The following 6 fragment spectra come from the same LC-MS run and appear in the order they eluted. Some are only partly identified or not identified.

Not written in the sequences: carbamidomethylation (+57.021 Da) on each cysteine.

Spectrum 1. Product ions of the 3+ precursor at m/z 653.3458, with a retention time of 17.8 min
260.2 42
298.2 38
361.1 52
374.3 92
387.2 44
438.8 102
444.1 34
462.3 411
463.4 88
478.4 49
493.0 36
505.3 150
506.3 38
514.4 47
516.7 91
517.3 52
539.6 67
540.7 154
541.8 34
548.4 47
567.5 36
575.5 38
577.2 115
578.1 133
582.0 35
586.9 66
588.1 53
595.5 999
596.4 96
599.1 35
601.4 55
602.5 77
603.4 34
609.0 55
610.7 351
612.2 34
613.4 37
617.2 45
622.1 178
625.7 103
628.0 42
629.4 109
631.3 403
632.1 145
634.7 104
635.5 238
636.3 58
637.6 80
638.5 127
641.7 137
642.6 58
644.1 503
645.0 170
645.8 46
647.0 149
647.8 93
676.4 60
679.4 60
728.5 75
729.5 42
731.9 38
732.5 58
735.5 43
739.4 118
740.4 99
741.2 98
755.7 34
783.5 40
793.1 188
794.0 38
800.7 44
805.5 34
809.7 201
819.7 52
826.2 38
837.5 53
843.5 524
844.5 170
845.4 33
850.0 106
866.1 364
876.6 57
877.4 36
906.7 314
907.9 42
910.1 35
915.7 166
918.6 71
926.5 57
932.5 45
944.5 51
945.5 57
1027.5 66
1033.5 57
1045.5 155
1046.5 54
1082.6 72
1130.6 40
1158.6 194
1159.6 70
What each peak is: y2+ +LK 260.2, y3+ +N 374.3, y6+ +HLD 739.4, y7+ +H 876.6, y7++ 438.8, y9++ +GV 516.7, y14++ 809.7, y15++ +L 866.1, y16++ +V 915.7, b4+ 478.4, b8+ 926.5, b10+ +GV 1082.6, b14++ 793.1, b15++ +N 850.0, b16++ +L 906.7, b11++ or y16+++ 610.7, y7+ iso1 877.4
Best hit: KVLHS[Formyl]FGEGVHHLDNLK (confidence 0.85)
Residues the ladder does not order: S5-E8, G9-V10, H12-D14

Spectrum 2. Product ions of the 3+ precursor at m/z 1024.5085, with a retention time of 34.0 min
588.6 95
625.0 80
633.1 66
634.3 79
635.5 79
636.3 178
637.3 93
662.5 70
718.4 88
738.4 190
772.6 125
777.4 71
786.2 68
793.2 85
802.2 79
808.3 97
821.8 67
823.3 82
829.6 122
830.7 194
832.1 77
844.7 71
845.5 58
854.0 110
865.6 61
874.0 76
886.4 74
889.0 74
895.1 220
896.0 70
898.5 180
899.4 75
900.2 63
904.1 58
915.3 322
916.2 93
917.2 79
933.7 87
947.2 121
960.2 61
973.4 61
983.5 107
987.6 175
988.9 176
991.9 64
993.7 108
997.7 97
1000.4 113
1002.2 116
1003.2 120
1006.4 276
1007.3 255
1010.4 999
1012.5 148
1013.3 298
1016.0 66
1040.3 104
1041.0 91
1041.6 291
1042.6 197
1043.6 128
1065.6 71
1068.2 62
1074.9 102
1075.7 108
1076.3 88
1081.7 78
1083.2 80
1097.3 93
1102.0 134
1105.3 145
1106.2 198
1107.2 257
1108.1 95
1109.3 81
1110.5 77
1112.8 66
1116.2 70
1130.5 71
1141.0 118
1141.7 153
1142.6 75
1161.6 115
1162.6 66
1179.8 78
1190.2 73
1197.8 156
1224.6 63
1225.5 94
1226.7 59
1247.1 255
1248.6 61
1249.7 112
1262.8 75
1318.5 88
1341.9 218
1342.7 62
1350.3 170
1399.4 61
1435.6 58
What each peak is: y6+ 772.6, y7+ +N 886.4, y8+ +T 987.6, y10+ +SS 1161.6, y11+ +S 1248.6, y11++ 625.0, y17++ 915.3, y19++ +HD 1041.0, y20++ +Q 1105.3, y22++ +NA 1197.8, y24++ +LQ 1318.5, b24++ 1350.3, b8-NH3+ 973.4, b10-H2O+ 1224.6, b10-NH3+ 1225.5, b12-NH3+ 1435.6, y21++ or b21-H2O++ 1141.0, y10+ iso1 1162.6, b10-NH3+ iso1 1226.7
Best hit: QFCLQNAQHDPLLTGVSSSTNPFRPQK isolated at M+1 (confidence 0.80)

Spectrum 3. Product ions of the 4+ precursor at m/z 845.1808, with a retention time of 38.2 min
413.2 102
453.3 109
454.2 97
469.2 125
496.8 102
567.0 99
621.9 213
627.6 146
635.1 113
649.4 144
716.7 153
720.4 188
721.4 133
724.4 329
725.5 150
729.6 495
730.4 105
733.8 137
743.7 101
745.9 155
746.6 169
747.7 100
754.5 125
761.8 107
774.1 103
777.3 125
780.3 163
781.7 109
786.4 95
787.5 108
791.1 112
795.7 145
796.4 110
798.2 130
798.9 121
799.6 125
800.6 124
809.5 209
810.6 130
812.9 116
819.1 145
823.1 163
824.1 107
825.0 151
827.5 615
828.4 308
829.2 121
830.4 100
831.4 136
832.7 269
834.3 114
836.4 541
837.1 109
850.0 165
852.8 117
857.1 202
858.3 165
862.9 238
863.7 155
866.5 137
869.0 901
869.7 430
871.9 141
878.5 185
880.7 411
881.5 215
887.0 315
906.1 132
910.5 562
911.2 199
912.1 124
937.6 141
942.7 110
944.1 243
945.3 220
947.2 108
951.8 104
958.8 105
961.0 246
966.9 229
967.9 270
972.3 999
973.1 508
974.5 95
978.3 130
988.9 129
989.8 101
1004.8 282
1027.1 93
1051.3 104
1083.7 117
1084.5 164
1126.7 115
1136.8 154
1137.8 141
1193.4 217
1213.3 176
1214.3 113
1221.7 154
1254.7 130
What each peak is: y6+ 649.4, y7+ +A 720.4, y9+ +SA 878.5, y18++ 961.0, b4+ 413.2, b10++ 567.0, b13++ +PVE 729.6, b25+++ 910.5, b7-H2O+ 724.4, b16++ or b24+++ 887.0, b7-H2O+ iso1 725.5
Best hit: GIEILTDM[Oxidation]SRPVELSDR[Deamidated]ETLLNSAATSLNSK (confidence 0.65); or GIEILTDM[Oxidation]SRPVELSDRETLLN[Deamidated]SAATSLNSK (confidence 0.15)
The fragments leave the site open.

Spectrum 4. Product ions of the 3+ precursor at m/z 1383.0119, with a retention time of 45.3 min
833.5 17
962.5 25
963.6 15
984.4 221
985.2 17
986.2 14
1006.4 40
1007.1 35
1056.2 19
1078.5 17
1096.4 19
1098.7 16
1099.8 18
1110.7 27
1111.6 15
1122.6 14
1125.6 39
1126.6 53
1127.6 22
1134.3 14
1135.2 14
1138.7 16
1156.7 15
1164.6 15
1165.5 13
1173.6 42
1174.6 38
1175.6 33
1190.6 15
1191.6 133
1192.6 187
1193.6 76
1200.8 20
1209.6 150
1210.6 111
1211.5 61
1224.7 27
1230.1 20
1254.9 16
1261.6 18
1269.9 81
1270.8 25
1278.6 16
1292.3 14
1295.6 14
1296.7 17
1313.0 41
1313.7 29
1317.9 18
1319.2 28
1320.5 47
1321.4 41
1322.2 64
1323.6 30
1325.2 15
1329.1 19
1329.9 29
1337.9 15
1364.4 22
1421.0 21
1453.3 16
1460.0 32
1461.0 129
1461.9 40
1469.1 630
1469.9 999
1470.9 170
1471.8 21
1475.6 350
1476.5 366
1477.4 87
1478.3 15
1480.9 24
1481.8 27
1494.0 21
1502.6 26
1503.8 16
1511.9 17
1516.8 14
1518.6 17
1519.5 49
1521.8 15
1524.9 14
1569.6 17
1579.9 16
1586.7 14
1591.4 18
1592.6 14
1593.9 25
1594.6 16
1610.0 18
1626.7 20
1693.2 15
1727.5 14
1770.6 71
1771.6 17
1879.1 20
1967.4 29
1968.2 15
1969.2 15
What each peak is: y8+ 962.5, y9+ +Y 1125.6, y10+ +V 1224.7, y13+ +GQA 1480.9, y24++ 1269.9, y28++ 1469.1, b10+ 1110.7, b11+ +V 1209.6, b11-H2O+ 1191.6, b11-NH3+ 1192.6, y8+ iso1 963.6, b10+ iso1 1111.6, b11-NH3+ iso1 1193.6, b11+ iso1 1210.6, y13+ iso1 1481.8
Best hit: IYISETSTNTVPNTSPTAASVSTDLN[Deamidated]GQAVYEACQTILK isolated at M+1 (confidence 0.80)

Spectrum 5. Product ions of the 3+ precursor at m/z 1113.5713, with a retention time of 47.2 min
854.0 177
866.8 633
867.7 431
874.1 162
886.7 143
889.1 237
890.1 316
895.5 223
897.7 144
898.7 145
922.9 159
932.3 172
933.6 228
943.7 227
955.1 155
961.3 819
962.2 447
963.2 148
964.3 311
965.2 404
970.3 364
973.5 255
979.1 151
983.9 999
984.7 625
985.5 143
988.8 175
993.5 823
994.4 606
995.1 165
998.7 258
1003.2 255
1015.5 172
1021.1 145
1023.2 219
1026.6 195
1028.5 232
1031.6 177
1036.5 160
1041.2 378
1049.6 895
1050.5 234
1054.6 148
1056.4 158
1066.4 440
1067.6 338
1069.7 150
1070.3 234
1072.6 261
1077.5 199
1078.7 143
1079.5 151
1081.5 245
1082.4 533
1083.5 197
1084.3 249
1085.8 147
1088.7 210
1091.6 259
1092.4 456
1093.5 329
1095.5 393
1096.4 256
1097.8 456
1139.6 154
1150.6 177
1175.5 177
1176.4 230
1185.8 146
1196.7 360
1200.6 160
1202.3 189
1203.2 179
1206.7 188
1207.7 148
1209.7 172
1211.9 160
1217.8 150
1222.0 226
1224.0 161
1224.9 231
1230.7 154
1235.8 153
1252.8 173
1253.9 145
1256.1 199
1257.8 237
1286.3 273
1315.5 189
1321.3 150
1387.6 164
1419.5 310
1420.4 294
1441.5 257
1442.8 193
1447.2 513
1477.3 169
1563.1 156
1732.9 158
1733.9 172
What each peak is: none
Best hit: no peptide assigned

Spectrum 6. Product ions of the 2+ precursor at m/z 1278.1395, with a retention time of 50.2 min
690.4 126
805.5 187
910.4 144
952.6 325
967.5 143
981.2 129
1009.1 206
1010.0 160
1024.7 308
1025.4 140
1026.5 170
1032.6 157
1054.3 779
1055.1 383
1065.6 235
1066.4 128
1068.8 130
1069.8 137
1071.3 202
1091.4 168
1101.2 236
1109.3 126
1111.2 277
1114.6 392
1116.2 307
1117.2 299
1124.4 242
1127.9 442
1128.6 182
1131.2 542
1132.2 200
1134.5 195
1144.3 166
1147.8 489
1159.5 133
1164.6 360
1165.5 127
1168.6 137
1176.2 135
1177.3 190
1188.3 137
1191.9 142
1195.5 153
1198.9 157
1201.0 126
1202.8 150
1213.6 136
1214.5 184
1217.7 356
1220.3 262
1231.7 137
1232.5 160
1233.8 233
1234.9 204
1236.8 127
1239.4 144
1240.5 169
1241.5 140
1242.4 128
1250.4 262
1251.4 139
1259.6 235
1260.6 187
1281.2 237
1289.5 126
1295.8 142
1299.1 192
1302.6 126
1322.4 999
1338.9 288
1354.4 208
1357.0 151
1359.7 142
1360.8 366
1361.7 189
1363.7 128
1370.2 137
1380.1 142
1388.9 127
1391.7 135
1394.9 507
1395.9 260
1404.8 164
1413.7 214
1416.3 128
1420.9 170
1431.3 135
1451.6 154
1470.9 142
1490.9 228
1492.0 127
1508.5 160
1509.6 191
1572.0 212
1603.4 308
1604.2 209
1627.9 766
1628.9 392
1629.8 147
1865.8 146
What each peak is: y6+ 690.4, y7+ +N[Deamidated] 805.5, y8+ +F 952.6, y10+ +VL 1164.6, y12+ +PV 1360.8, y15+ +GPL 1627.9, b11+ 1195.5, b13+ +PV 1391.7, b14+ +V 1490.9, b17+ +LFN[Deamidated] 1865.8, b8-H2O+ 910.4, b9-H2O+ 967.5, y9+ or b10-NH3+ 1065.6, y10+ iso1 1165.5, y12+ iso1 1361.7, b14+ iso1 1492.0, y15+ iso1 1628.9
Best hit: SYYEQTGVGPLPVVLFN[Deamidated]GM[Oxidation]PLEK (confidence 0.60)

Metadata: This one is from Equus caballus. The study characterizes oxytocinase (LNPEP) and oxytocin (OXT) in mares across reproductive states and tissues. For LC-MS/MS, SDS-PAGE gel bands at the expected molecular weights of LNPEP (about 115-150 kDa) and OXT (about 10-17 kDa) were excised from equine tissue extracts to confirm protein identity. Proteins were subjected to digestion with trypsin. Mass spectrometer used: Orbitrap Fusion. Fragment masses are of low resolution, good to about 0.5 m/z.